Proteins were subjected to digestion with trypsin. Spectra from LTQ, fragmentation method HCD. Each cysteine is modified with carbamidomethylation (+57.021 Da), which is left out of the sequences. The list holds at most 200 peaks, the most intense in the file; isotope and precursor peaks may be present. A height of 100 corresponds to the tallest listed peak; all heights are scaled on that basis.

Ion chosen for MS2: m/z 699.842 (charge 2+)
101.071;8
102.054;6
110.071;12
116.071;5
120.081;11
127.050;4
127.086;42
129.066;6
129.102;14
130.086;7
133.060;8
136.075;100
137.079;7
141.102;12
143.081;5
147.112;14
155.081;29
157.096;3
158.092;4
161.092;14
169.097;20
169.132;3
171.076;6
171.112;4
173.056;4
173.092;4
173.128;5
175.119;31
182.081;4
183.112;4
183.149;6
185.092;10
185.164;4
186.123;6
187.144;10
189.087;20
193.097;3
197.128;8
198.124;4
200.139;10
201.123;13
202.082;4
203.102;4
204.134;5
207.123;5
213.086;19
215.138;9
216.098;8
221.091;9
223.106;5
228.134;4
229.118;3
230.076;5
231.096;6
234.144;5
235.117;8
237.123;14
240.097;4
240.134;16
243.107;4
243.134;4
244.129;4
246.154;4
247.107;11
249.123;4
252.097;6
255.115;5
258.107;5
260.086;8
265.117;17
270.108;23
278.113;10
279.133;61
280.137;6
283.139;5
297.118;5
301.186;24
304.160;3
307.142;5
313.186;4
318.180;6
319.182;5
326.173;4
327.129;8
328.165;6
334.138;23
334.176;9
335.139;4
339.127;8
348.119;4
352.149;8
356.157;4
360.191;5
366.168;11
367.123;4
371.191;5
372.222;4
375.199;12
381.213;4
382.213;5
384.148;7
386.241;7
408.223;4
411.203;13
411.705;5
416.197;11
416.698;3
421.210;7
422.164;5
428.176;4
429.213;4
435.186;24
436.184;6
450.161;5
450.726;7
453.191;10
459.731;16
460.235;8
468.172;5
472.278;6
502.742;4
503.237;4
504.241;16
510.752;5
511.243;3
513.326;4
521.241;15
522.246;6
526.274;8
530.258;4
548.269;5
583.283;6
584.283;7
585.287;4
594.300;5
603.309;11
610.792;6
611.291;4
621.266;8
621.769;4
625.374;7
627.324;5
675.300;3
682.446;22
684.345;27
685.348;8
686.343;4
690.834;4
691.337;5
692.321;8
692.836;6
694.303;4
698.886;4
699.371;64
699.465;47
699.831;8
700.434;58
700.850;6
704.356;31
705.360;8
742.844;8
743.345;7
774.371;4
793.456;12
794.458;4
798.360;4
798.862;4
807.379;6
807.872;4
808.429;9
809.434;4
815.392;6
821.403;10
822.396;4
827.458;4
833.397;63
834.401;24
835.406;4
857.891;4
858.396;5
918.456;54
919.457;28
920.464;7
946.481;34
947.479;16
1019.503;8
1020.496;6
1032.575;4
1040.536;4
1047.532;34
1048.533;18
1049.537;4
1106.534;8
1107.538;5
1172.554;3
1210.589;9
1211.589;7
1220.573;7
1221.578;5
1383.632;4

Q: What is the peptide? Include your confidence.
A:
1. TSYTIETVEAER - near certain, 99%

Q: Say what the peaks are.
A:
102.054: imm. E
136.075: imm. Y
137.079: imm. Y M+1
158.092: y1-NH3
161.092: a2
171.076: b2-H2O
175.119: y1
189.087: b2
304.160: y2
334.138: b3-H2O
335.139: b3-H2O M+1
352.149: b3
375.199: y3
435.186: b4-H2O
504.241: y4
548.269: b5-H2O
603.309: y5
690.834: precursor-H2O^2
691.337: precursor-H2O^2 M+1
704.356: y6
705.360: y6 M+1
815.392: y7-H2O
833.397: y7
834.401: y7 M+1
835.406: y7 M+2
946.481: y8
947.479: y8 M+1
1047.532: y9
1048.533: y9 M+1
1049.537: y9 M+2
1210.589: y10
1211.589: y10 M+1

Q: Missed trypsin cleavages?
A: Count: 0.

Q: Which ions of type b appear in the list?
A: b2 and b3.